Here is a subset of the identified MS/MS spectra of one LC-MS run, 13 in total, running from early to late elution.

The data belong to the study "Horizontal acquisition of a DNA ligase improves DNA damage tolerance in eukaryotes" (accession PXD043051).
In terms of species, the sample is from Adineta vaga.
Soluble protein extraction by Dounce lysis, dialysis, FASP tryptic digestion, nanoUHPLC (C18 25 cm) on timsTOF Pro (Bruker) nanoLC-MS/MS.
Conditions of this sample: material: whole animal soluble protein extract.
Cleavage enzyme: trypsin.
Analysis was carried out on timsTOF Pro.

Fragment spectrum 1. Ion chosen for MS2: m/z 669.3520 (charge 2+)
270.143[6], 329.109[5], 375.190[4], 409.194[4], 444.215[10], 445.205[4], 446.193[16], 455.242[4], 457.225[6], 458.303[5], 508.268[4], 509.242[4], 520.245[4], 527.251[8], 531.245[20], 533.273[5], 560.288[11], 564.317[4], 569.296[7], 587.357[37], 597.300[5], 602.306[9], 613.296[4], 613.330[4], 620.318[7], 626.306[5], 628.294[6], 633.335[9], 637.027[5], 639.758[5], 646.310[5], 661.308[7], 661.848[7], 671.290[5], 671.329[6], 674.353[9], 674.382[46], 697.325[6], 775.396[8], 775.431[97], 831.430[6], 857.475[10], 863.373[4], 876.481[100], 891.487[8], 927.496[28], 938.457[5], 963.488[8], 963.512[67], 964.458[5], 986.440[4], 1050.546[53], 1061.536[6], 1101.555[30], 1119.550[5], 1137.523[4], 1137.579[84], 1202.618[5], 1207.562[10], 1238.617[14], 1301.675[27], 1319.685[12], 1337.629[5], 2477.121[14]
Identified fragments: 270.14 is b3-18, 375.19 is b4, 444.22 is b5-18, 458.30 is y4, 560.29 is y11-18^2+, 569.30 is y11^2+, 587.36 is y5, 646.31 is b7-18, 674.38 is y6, 775.43 is y7, 876.48 is y8, 963.51 is y9, 1050.55 is y10, 1119.55 is y11-18, 1137.58 is y11, 1238.62 is y12
ID: VTSSSTTSEVIAR
Match confidence: very strong
Could also be: nothing close
Modified residues: none; Elemental formula: C54H96N16O23; Monoisotopic mass: 1336.6834 Da; Matched intensity: 59%; Measured neutral mass: 1336.689 Da

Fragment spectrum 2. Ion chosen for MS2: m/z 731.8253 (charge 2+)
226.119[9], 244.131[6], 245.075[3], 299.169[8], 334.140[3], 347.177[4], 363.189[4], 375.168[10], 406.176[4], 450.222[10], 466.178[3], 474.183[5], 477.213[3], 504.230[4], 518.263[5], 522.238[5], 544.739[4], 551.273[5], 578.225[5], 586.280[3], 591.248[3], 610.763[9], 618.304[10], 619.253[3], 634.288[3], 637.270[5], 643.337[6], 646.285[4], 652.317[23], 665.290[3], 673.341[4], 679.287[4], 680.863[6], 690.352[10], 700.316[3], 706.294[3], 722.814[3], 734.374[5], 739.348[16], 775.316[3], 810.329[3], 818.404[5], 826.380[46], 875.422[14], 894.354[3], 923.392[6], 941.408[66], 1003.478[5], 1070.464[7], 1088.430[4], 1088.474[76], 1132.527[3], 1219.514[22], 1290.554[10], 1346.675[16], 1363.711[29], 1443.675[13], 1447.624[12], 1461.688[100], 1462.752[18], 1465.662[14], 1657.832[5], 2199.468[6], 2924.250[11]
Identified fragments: 226.12 is b3-18, 244.13 is b3, 347.18 is a4, 363.19 is y3, 375.17 is b4, 450.22 is y4, 504.23 is b5-18, 522.24 is b5, 544.74 is y10^2+, 551.27 is y5, 619.25 is b6-18, 637.27 is b6, 722.81 is parent-18^2+, 826.38 is y8, 894.35 is b9-18, 923.39 is y9-18, 941.41 is y9, 1070.46 is y10-18, 1088.47 is y10, 1219.51 is y11, 1290.55 is y12
ID: ATAMFDTSSTSDTK
Match confidence: strong
Could also be: ATAMFDSTSTSDTK (very weak)
Modified residues: none; Elemental formula: C59H95N15O26S; Monoisotopic mass: 1461.6293 Da; Matched intensity: 43%; Measured neutral mass: 1461.636 Da

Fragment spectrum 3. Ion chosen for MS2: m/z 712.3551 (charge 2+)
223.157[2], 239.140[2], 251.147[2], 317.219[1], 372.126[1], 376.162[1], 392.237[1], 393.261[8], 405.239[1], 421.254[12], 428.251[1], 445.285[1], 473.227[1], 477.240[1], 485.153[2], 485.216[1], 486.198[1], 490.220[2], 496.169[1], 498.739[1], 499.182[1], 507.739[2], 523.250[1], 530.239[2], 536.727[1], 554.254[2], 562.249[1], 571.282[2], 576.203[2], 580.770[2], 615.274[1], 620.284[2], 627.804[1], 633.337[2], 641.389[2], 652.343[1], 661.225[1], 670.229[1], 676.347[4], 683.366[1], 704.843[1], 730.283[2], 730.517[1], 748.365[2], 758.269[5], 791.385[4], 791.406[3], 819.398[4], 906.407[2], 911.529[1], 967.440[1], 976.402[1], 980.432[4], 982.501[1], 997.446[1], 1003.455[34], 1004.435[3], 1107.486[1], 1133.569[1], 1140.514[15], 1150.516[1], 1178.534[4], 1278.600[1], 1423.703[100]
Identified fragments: 317.22 is y3, 393.26 is a4, 421.25 is b4, 428.25 is y4-17, 445.29 is y4, 490.22 is b9^2+, 554.25 is b10^2+, 562.25 is y10-17^2+, 580.77 is b11-18^2+, 633.34 is b6, 676.35 is y6, 748.37 is b7, 791.39 is y7, 791.41 is a8, 819.40 is b8, 906.41 is y8, 1003.46 is y9, 1107.49 is b10, 1140.51 is y10, 1178.53 is b11, 1423.70 is parent
ID: GILHPDDAC(cam)QAVK
Match confidence: very strong
Could also be: nothing close
Modified residues: carbamidomethylation on C9; Elemental formula: C60H98N18O20S; Monoisotopic mass: 1422.6925 Da; Matched intensity: 75%; Measured neutral mass: 1422.696 Da

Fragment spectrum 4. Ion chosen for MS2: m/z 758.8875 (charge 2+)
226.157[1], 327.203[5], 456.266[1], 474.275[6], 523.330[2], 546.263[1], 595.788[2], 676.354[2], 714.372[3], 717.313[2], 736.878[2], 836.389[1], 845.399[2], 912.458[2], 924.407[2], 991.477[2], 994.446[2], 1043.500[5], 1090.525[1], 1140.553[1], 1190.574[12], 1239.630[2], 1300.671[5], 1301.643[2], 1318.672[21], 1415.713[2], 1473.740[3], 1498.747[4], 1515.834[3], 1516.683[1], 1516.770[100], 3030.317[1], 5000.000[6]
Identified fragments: 327.20 is b3, 456.27 is y4-18, 474.28 is y4, 523.33 is b5, 595.79 is y11^2+, 676.35 is y6, 836.39 is y7, 912.46 is b9, 994.45 is y9, 1043.50 is b10, 1140.55 is b11, 1190.57 is y11, 1239.63 is b12, 1300.67 is y12-18, 1301.64 is y12-17, 1318.67 is y12, 1415.71 is y13, 1516.77 is parent
ID: TPKPVASC(cam)AMPVMK
Match confidence: very strong
Could also be: nothing close
Modified residues: carbamidomethylation on C8; Elemental formula: C65H113N17O18S3; Monoisotopic mass: 1515.7612 Da; Matched intensity: 83%; Measured neutral mass: 1515.760 Da

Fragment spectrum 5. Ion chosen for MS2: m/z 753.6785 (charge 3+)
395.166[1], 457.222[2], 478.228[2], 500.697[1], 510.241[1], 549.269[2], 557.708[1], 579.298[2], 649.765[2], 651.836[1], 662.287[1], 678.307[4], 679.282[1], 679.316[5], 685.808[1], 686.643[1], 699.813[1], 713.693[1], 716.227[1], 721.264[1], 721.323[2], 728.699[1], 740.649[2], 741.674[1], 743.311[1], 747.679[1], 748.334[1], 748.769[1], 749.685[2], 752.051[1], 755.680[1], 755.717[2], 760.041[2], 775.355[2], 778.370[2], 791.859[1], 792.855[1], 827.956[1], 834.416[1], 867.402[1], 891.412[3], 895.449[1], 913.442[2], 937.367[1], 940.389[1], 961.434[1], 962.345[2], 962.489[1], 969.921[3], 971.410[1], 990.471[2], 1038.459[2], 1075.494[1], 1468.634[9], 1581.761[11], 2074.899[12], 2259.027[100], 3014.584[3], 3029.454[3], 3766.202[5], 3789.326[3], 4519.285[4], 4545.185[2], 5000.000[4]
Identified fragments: 478.23 is y4, 549.27 is y5, 579.30 is b5, 649.77 is b11^2+, 678.31 is y6, 747.68 is parent-18^3+, 775.36 is y14^2+, 891.41 is b16^2+, 940.39 is b8, 1468.63 is b13, 2074.90 is y18, 2259.03 is parent
ID: AIHEQMDDDKDGLIEASESR
Match confidence: strong
Could also be: nothing close
Modified residues: none; Elemental formula: C91H147N27O38S; Monoisotopic mass: 2258.0121 Da; Matched intensity: 59%; Measured neutral mass: 2258.014 Da

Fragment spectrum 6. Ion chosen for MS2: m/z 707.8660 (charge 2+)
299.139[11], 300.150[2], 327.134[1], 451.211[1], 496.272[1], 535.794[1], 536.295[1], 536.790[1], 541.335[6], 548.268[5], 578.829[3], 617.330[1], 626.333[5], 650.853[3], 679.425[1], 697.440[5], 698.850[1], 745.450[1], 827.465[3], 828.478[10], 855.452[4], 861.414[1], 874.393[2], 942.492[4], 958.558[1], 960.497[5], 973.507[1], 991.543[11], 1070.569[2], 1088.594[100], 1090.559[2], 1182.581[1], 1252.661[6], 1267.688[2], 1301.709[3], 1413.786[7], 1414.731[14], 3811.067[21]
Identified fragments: 299.14 is a2, 327.13 is b2, 451.21 is internal-YMR, 496.27 is y8^2+, 535.79 is y9-18^2+, 536.30 is y9-18^2+ isotope, 541.34 is y5, 548.27 is internal-PYMR, 617.33 is y10-18^2+, 626.33 is y10^2+, 679.43 is y6-18, 697.44 is y6, 828.48 is y7, 874.39 is b6, 991.54 is y8, 1088.59 is y9
ID: YYPYMRPPLSK
Match confidence: very strong
Could also be: nothing close
Modified residues: none; Elemental formula: C68H99N15O16S; Monoisotopic mass: 1413.7115 Da; Matched intensity: 65%; Measured neutral mass: 1413.717 Da

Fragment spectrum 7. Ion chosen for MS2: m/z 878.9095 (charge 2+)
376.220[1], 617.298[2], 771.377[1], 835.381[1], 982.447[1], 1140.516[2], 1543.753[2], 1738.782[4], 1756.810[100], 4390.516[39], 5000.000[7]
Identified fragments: 376.22 is y3, 617.30 is b5, 835.38 is y7, 982.45 is y8, 1140.52 is y10, 1756.81 is parent
ID: KEDLMSAFNTEDQTK
Match confidence: strong
Could also be: nothing close
Modified residues: none; Elemental formula: C73H117N19O29S; Monoisotopic mass: 1755.7985 Da; Matched intensity: 67%; Measured neutral mass: 1755.804 Da

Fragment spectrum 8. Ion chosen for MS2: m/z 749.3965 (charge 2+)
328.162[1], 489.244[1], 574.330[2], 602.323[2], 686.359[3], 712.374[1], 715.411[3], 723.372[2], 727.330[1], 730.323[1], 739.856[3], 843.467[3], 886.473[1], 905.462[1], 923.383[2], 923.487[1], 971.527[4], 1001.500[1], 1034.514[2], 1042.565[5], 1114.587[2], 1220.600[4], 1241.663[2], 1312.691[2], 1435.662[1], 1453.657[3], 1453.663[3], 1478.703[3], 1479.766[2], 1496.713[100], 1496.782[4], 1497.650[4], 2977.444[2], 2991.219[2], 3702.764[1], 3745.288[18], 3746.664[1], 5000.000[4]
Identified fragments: 328.16 is b4, 489.24 is y4, 602.32 is y5, 715.41 is y6, 843.47 is y7, 971.53 is y8, 1042.57 is y9, 1241.66 is y11, 1312.69 is y12
ID: NAAAQAQQLLNEAR
Match confidence: strong
Could also be: nothing close
Modified residues: none; Elemental formula: C61H104N22O22; Monoisotopic mass: 1496.7696 Da; Matched intensity: 11%; Measured neutral mass: 1496.778 Da

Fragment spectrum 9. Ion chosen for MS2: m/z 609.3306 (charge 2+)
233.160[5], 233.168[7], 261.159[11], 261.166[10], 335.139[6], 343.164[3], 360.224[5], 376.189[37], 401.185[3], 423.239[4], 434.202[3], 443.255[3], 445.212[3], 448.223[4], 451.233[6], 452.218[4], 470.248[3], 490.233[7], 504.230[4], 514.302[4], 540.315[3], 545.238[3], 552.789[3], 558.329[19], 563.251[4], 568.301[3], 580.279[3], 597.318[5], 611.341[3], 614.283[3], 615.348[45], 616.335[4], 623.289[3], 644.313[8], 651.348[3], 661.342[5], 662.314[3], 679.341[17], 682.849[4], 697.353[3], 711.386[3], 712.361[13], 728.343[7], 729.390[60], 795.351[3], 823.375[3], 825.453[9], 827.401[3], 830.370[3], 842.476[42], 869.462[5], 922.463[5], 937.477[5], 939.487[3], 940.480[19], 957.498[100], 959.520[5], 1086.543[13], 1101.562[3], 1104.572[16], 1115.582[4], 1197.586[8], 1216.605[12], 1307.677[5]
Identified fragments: 233.17 is a2, 261.16 is b2, 343.16 is internal-DLN, 360.22 is y3, 376.19 is b3, 443.26 is y4-18, 470.25 is y9-18^2+, 490.23 is internal-FDLN, 540.32 is y5-18, 552.79 is y10^2+, 558.33 is y5, 615.35 is y6, 711.39 is y7-18, 712.36 is y7-17, 729.39 is y7, 825.45 is y8-17, 842.48 is y8, 939.49 is b9-18, 940.48 is b9-17, 957.50 is b9, 1104.57 is y10
ID: IFDLNGPTVNK
Match confidence: very strong
Could also be: nothing close
Modified residues: none; Elemental formula: C55H88N14O17; Monoisotopic mass: 1216.6452 Da; Matched intensity: 66%; Measured neutral mass: 1216.647 Da

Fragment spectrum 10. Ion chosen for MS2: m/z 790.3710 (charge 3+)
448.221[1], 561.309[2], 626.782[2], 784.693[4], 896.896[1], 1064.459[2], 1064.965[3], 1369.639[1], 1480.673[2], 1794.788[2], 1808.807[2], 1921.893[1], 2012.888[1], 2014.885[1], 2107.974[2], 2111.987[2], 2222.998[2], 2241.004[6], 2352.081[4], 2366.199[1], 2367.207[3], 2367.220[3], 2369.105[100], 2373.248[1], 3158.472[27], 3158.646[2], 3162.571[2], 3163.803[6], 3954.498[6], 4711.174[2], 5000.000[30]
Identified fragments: 448.22 is y3, 561.31 is y4, 626.78 is b10^2+, 784.69 is parent-17^3+, 1064.46 is y17^2+, 1064.97 is y17^2+ isotope, 1369.64 is y11, 1480.67 is b12, 1794.79 is y14, 1808.81 is b15, 1921.89 is b16, 2012.89 is y16, 2107.97 is b17, 2223.00 is b18, 2241.00 is y18, 2369.11 is parent
ID: KLDAFHQC(cam)HDLDNVDLWDK
Match confidence: strong
Could also be: nothing close
Modified residues: carbamidomethylation on C8; Elemental formula: C104H153N29O33S; Monoisotopic mass: 2368.0906 Da; Matched intensity: 59%; Measured neutral mass: 2368.091 Da

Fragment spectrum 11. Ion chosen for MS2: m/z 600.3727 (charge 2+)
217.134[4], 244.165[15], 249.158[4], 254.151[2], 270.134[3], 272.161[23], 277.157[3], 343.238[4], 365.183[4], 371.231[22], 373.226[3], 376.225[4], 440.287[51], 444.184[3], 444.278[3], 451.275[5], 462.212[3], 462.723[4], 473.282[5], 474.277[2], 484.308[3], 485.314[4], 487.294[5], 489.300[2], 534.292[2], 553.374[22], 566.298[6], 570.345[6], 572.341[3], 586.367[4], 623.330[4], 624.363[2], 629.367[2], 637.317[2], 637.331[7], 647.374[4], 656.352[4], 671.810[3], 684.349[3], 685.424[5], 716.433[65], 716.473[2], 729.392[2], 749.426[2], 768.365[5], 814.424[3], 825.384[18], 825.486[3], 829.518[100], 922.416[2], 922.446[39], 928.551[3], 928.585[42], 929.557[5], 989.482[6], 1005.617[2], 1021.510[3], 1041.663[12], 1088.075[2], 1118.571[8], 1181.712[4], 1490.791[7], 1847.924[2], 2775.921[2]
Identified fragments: 244.17 is y2, 254.15 is b3-18, 272.16 is b3, 343.24 is y3, 371.23 is b4, 376.23 is internal-VIY, 440.29 is y4, 484.31 is b5, 487.29 is internal-IYIP, 553.37 is y5, 629.37 is b6-18, 647.37 is b6, 716.43 is y6, 829.52 is y7, 928.59 is y8, 1041.66 is y9
ID: SALVIYIPVPK
Match confidence: very strong
Could also be: nothing close
Modified residues: none; Elemental formula: C59H98N12O14; Monoisotopic mass: 1198.7325 Da; Matched intensity: 63%; Measured neutral mass: 1198.731 Da

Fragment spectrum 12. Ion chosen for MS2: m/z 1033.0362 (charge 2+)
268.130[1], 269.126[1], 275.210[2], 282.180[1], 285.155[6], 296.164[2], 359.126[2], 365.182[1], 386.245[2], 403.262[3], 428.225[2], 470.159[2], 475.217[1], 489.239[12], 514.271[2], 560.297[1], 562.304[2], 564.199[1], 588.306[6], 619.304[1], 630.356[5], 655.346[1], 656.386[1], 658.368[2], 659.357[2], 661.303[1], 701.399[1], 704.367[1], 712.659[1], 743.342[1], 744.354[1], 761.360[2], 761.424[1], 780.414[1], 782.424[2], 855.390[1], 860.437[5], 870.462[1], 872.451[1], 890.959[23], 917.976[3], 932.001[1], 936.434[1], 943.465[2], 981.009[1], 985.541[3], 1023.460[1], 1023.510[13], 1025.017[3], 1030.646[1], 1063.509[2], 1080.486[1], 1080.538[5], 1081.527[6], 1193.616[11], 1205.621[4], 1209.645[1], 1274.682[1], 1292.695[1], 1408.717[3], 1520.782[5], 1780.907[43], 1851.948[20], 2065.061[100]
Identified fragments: 268.13 is b3-17, 275.21 is y2, 285.16 is b3, 365.18 is b4-17, 386.25 is y3-17, 403.26 is y3, 588.31 is y10-18^2+, 658.37 is b6, 704.37 is y12^2+, 744.35 is y6-17, 860.44 is y7, 872.45 is b8, 890.96 is y15^2+, 917.98 is y16-17^2+, 985.54 is b9, 1023.51 is y8, 1063.51 is y9-17, 1080.54 is y9, 1193.62 is y10, 1205.62 is b11, 1274.68 is y11-18, 1292.70 is y11, 1520.78 is y13, 1780.91 is y15, 1851.95 is y16, 2065.06 is parent
ID: NVAPYLDVLGYVENDQKK
Match confidence: very strong
Could also be: nothing close
Modified residues: none; Elemental formula: C93H145N23O30; Monoisotopic mass: 2064.0528 Da; Matched intensity: 78%; Measured neutral mass: 2064.058 Da

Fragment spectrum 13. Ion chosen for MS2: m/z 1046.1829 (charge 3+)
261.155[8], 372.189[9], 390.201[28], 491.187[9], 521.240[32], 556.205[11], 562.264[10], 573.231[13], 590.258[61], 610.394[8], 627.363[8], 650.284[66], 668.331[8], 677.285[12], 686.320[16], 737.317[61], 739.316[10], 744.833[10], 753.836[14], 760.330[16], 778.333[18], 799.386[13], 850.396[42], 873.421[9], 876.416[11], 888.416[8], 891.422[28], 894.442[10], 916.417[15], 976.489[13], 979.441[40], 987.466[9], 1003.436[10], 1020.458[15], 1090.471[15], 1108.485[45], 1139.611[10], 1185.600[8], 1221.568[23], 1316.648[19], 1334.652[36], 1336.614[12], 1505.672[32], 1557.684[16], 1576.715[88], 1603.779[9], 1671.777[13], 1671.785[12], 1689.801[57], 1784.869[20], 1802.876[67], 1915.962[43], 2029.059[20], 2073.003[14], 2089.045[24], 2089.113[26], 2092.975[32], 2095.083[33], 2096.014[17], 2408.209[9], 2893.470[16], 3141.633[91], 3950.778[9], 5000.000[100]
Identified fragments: 261.16 is y2, 372.19 is y3-18, 390.20 is y3, 491.19 is b4, 521.24 is y4, 562.26 is a5, 573.23 is b5-17, 590.26 is b5, 650.28 is y5, 677.29 is b6, 737.32 is y6, 760.33 is b7-18, 778.33 is b7, 850.40 is y7, 873.42 is b8-18, 891.42 is b8, 979.44 is y8, 1003.44 is b9-17, 1020.46 is b9, 1090.47 is y9-18, 1108.49 is y9, 1221.57 is y10, 1316.65 is y11-18, 1334.65 is y11, 1505.67 is b13, 1576.72 is b14, 1671.79 is b15-18, 1689.80 is b15, 1784.87 is b16-18, 1802.88 is b16, 1915.96 is b17, 2029.06 is b18
ID: FNDNVSTLEQLDEALILLEELSEMENK
Match confidence: very strong
Could also be: nothing close
Modified residues: none; Elemental formula: C135H218N32O51S; Monoisotopic mass: 3135.5169 Da; Matched intensity: 61%; Measured neutral mass: 3135.527 Da